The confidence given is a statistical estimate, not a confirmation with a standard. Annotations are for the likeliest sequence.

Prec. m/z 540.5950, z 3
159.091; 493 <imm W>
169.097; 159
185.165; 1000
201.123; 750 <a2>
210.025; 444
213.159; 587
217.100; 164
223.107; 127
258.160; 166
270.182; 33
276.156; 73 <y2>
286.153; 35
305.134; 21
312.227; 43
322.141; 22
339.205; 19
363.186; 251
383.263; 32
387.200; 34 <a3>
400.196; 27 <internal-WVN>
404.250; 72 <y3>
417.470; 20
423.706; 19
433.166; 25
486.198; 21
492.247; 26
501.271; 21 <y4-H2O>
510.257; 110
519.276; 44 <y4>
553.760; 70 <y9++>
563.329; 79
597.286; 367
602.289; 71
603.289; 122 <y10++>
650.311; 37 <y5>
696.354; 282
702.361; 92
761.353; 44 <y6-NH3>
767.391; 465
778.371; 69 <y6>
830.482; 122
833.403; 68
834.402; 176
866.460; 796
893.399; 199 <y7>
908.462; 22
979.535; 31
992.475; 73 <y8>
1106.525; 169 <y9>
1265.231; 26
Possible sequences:
1. DLWVNVDQMDKEK | very strong
PTMs: none | Calculated monoisotopic mass: 1618.7661 Da | Backbone bonds with an ion: 9 of 12 | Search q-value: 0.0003

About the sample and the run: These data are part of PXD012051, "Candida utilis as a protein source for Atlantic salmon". The sample was obtained from Salmo salar. Recorded for this sample: material: blood plasma. Proteolytic enzyme: trypsin. Instrument: Q Exactive.